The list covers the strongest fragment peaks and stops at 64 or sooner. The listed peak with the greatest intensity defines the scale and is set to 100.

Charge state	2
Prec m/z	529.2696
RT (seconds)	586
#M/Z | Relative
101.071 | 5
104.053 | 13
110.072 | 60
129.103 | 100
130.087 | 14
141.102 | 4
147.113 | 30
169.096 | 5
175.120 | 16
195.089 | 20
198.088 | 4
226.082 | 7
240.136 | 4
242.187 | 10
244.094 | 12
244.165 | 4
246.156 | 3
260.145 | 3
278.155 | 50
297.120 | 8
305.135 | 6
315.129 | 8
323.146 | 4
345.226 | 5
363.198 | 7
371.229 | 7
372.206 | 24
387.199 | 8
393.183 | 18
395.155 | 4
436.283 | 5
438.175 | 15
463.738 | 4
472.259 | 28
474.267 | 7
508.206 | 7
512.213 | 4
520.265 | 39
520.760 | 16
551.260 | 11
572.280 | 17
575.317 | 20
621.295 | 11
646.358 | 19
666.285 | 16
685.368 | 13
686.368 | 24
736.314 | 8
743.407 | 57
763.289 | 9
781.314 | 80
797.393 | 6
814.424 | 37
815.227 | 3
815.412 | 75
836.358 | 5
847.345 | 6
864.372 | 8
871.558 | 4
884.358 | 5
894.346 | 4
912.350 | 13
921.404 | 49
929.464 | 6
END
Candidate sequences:
- QDAPATEVAR [99%]
Mods: none
Formula: C43H72N14O17
Precursor mass error: +4.4 ppm
Explained intensity: 24%
Bond coverage: 9 of 9
From protein: Conserved domain protein (DVU_0354, Q72F60)
Location: 124-133
Protein's organism: Nitratidesulfovibrio vulgaris
Neutral mass: 1056.525 Da
Identified fragments: 175.120 = y1 | 246.156 = y2 | 345.226 = y3 | 474.267 = y4 | 575.317 = y5 | 646.358 = y6 | 743.407 = y7 | 372.206 = y7²⁺ | 929.464 = y9 | 244.094 = b2 | 315.129 = b3 | 363.198 = y7-H2O²⁺ | 226.082 = b2-H2O | 297.120 = b3-H2O | 395.155 = b4-NH3 | 101.071 = a1 | 520.265 = precursor-H2O²⁺ | 520.760 = precursor-NH3²⁺ | 240.136 = internal-APA
Probably mixed in: HGQDLDDMK/2 at m/z 529.74, with 147.113 = y1 | 195.089 = b2 | 278.155 = y2 | 323.146 = b3 | 393.183 = y3 | 438.175 = b4 | 508.206 = y4 | 551.260 = b5 | 621.295 = y5 | 666.285 = b6 | 781.314 = b7 | 912.350 = b8 | 921.404 = y8

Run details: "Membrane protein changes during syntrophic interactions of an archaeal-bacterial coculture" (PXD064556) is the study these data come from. The study covers Nitratidesulfovibrio vulgaris str. Hildenborough and Methanococcus maripaludis S2. Sample conditions: material: whole cells; medium: CCMA medium, anaerobic, 37 °C; time: stationary phase. Proteins were digested with trypsin. MS instrument: Orbitrap Exploris 480 | fragmentation: HCD.